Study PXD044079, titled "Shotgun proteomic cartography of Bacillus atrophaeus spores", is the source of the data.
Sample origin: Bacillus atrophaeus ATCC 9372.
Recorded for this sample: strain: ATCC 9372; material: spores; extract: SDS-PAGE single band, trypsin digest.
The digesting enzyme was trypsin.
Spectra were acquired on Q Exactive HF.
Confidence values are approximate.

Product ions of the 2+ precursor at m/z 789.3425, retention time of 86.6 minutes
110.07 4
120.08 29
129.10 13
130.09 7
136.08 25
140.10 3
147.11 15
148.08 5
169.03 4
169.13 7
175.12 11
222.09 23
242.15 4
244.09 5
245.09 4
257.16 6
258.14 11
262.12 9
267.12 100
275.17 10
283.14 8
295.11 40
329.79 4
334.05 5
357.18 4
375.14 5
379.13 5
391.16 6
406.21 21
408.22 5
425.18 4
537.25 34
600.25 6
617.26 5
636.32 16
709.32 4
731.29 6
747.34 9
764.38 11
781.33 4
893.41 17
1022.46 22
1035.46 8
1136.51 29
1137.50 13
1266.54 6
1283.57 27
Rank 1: MYFNEEQVMMQK (0.99)
PTMs: none
Theoretical neutral mass: 1576.6724 Da
Mass error: -1.2 ppm
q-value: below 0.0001
Precursor neutral mass: 1576.670 Da
Ions assigned: 120.08 Imm-F; 129.10 y1-H2O+; 130.09 y1-NH3+; 136.08 Imm-Y; 147.11 y1+; 244.09 internal NE; 257.16 y2-H2O+; 258.14 y2-NH3+; 262.12 internal FN; 267.12 a2+; 275.17 y2+; 295.11 b2+; 357.18 internal EQV; 406.21 y3+; 425.18 internal YFN; 537.25 y4+; 636.32 y5+; 747.34 y6-NH3+; 764.38 y6+; 893.41 y7+; 1022.46 y8+; 1136.51 y9+; 1266.54 y10-NH3+; 1283.57 y10+